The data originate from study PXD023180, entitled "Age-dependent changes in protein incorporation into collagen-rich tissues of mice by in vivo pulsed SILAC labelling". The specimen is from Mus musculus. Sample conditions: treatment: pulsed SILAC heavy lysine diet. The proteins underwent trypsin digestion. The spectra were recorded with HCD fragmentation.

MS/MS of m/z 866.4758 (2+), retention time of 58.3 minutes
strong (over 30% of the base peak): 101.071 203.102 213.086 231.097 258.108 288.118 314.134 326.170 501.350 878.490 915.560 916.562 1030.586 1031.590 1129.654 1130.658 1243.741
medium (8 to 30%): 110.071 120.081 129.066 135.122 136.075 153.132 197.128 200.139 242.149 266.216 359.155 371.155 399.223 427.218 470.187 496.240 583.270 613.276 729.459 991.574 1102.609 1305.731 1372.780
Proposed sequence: TPDLSVQLPSADLELK[Label:13C(6)]
Probability correct: 90%
PTMs: a heavy SILAC label on K16 | Formula: C70[13C]6H128N18O27 | Theoretical neutral mass: 1730.9398 Da | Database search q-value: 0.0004 | From protein: AHNAK nucleoprotein 2 (Ahnak2, A0A7N9VR94) | Protein's organism: Mus musculus | Neutral mass: 1730.937 Da | Order not shown by the fragments: T1-D3, S5-Q7, P9-E14
Fragment assignments: 153.132 (y1) | 266.216 (y2) | 878.490 (y8) | 991.574 (y9) | 1305.731 (y12) | 314.134 (b3) | 427.218 (b4) | 135.122 (y1-H2O) | 1102.609 (y10-NH3) | 496.240 (b5-H2O) | 399.223 (a4) | 326.170 (int PDL) | 371.155 (int PSAD) | 101.071 (Imm-Q)